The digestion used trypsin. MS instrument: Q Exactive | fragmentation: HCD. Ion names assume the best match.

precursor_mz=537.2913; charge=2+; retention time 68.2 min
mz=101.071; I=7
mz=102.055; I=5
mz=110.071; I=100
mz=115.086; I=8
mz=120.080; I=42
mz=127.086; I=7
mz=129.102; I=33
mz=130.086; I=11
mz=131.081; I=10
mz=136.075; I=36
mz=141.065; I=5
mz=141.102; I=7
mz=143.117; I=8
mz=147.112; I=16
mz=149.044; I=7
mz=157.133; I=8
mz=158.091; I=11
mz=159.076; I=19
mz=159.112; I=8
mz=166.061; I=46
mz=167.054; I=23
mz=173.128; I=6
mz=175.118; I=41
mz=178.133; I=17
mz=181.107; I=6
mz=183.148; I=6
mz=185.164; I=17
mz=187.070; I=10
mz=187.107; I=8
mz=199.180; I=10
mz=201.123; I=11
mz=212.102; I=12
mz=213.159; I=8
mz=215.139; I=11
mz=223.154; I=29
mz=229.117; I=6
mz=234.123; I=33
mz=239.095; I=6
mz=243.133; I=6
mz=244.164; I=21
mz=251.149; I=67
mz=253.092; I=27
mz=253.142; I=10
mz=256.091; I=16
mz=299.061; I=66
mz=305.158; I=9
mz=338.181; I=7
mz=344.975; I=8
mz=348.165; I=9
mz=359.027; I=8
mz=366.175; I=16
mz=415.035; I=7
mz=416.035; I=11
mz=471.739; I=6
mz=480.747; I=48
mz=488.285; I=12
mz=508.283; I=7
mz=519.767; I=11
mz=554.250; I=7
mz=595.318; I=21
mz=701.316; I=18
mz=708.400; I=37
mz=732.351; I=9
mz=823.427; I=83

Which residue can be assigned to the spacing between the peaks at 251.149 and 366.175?
Measured gap 115.026 versus residue mass 115.027: a match to aspartate (D).

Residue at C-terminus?
Arginine, i.e. R.

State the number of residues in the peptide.
Residues: 9.

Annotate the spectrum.
110.071 is Imm-H, 120.080 is Imm-F, 158.091 is y1-NH3+, 159.112 is internal-SV-CO, 173.128 is internal-LS-CO, 175.118 is y1+, 187.107 is internal-SV, 201.123 is internal-LS, 223.154 is a2+, 229.117 is internal-DL, 251.149 is b2+, 253.092 is internal-HD, 305.158 is y2-NH3+, 338.181 is a3+, 348.165 is b3-H2O+, 366.175 is b3+, 471.739 is y8-H2O++, 480.747 is y8++, 508.283 is y4+, 595.318 is y5+, 708.400 is y6+, 823.427 is y7+

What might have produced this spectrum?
{"LHDLSSVFR": "99%"}

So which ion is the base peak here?
The peak at m/z 110.071 is assigned to Imm-H, which represents the immonium ion of histidine.

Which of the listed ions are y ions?
y1, y4, y5, y6, y7 and y8.

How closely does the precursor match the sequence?
theoretical_mz=537.2905; error=+1.4 ppm.

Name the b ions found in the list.
b2 and b3.